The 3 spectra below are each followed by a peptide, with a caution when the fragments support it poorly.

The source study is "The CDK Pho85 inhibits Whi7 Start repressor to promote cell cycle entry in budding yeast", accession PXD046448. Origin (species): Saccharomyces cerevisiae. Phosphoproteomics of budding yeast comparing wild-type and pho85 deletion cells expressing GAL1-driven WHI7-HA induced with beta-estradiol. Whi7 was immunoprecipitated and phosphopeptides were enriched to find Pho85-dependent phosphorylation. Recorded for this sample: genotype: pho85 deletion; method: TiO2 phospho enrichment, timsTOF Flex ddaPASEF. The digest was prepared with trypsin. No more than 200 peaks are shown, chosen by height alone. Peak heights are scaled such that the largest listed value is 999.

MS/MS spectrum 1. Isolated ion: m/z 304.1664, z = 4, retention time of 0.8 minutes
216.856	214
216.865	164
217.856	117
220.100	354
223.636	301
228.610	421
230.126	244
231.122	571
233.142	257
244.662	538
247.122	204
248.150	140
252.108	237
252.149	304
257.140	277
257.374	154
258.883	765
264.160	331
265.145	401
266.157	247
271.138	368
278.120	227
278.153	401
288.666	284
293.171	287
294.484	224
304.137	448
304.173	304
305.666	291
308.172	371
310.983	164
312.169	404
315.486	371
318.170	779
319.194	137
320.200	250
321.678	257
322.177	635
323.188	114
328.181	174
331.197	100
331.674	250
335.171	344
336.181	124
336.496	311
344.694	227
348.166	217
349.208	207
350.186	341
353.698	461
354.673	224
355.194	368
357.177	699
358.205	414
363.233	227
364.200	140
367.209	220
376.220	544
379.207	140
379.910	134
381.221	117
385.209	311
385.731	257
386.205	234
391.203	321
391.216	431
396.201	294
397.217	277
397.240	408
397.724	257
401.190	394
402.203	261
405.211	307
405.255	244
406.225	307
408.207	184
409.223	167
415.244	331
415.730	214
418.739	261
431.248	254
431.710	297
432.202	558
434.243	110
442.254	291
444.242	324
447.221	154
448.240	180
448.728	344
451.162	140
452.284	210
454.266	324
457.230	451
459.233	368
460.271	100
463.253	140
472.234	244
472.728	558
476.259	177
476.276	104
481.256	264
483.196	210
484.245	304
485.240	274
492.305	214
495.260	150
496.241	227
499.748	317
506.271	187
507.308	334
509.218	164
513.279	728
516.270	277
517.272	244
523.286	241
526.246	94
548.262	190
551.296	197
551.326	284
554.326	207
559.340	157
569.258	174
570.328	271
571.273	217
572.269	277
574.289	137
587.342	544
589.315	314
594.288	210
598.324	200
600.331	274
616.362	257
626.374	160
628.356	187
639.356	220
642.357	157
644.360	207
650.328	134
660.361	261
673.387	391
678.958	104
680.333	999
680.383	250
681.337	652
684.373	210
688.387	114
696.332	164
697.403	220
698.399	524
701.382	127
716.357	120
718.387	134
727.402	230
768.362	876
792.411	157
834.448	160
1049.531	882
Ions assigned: y3+ +TAK 319.194, y4+ +G 376.220, y5+ +H 513.279, y5++ 257.140, y6+ +L 626.374, y7+ +A 697.403, y7++ 349.208, y7+++ 233.142, y8+ +H 834.448, y10+++ +HK 367.209, b2+ +NH 252.108, b6+ 701.382, b8++ +HG 448.240, y4-H2O+ 358.205, y5-H2O+ 495.260, y7-NH3+ 680.383, y8-NH3++ 409.223, b5-NH3+ 571.273, b10-H2O+ 1049.531, a6+ 673.387
First choice: NHKHALHGTAK - likely, 80%

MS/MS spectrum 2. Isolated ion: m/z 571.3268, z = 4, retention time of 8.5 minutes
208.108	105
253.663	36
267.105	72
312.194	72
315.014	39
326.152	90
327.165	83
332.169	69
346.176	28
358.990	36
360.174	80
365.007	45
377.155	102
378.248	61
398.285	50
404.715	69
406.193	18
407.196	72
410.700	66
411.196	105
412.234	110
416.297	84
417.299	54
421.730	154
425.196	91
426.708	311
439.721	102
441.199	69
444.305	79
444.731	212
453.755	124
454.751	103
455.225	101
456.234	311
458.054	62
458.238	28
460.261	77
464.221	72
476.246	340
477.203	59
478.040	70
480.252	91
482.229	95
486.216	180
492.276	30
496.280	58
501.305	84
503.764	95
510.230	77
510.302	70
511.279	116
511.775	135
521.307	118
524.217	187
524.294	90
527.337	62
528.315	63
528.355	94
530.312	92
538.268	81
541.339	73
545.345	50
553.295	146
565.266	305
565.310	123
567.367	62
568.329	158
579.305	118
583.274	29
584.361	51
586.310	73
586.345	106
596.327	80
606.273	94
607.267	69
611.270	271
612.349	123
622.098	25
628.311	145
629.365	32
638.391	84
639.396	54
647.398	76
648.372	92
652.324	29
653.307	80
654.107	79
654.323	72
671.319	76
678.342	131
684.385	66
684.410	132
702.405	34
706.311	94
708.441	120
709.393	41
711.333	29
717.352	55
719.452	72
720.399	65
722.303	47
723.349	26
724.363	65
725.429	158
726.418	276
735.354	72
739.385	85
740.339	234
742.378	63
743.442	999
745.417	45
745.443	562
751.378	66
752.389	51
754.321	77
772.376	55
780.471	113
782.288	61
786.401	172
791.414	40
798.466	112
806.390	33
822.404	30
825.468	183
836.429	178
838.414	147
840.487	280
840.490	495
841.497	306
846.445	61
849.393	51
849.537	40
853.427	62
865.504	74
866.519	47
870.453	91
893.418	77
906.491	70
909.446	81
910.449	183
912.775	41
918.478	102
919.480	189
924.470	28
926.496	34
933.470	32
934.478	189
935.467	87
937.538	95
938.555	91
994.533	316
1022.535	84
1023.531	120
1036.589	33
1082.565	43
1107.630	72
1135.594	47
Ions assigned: y3+ +KIR 416.297, y4+ +E 545.345, y6+ +PT 743.442, y7+ +P 840.490, y8+ +P 937.538, b6+ 724.363, b7++ +Q 426.708, b8++ +V 476.246, b9+ +A 1022.535, b9++ 511.775, b10+ +L 1135.594, y3-H2O+ 398.285, y4-H2O+ 527.337, y4-NH3+ 528.315, y5-NH3+ 629.365, y6-H2O+ 725.429, y6-NH3+ 726.418, y7-NH3++ 412.234, y8-H2O++ 460.261, b3-NH3+ 312.194, b8-H2O+ 933.470, b8-NH3+ 934.478, a9+ 994.533, internal PPTEK 553.295, y7+ isotope 841.497
First choice: LSKEHEQVALIPPPPTEKIR - very likely, 90%
Error: -0.6 ppm; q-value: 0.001

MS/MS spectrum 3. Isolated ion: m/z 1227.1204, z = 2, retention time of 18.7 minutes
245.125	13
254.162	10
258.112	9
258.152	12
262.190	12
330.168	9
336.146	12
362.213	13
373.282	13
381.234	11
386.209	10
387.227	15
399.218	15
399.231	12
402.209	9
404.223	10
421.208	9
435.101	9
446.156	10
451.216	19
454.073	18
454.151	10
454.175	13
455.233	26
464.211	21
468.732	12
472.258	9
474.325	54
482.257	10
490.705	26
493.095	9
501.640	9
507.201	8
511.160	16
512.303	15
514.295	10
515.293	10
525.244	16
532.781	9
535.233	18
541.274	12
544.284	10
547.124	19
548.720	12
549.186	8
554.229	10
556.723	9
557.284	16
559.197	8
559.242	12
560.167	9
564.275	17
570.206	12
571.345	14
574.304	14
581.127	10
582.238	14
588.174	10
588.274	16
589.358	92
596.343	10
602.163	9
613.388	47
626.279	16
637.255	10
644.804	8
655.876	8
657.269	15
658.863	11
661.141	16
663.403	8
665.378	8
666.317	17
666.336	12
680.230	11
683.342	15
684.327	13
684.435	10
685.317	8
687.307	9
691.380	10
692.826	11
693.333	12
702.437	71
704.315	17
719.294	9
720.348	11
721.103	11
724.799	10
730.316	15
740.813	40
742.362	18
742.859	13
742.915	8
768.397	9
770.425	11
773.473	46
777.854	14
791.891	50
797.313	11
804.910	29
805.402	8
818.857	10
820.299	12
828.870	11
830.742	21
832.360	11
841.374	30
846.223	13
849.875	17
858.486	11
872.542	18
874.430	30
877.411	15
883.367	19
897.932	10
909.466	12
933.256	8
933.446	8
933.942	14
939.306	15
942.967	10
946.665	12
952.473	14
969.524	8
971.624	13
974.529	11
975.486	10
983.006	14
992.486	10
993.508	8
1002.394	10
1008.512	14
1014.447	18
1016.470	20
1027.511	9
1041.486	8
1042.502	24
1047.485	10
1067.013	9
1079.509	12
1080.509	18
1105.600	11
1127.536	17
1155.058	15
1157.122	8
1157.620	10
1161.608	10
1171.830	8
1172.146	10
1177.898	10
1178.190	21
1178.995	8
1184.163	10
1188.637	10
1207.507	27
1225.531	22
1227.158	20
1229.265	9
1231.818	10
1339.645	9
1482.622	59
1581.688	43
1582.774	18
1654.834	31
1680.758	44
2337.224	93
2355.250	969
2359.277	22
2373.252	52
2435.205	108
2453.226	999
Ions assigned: y3+ +LLK 373.282, y4+ +T 474.325, y5+ +D 589.358, y6+ +I 702.437, y7+ +A 773.473, y8+ +V 872.542, y9+ +V 971.624, b2+ +RT 258.152, b3+ +Q 386.209, b5+ +ST 574.304, b12+ 1482.622, b13+ +V 1581.688, b14+ +V 1680.758, y5-H2O+ 571.345, y6-H2O+ 684.435, b4-H2O+ 455.233, b6-NH3+ 685.317, b9-H3PO4+ 1014.447, b10-H3PO4+ 1127.536, b10-H2O+ 1207.507, b10-H3PO4++ 564.275, b12-H3PO4++ 692.826, b13-H3PO4++ 742.362, b14-H3PO4+ 1582.774, b14-H3PO4++ 791.891, b14-NH3++ 832.360, precursor+ 2453.226, b12-H3PO4++ isotope 693.333, b13-H3PO4++ isotope 742.859
First choice: RTQSTQENS[Phospho]LQEVVAIDTLLK - likely, 65%; or RTQS[Phospho]TQENSLQEVVAIDTLLK - long shot, 20%; or RTQST[Phospho]QENSLQEVVAIDTLLK - long shot, 10%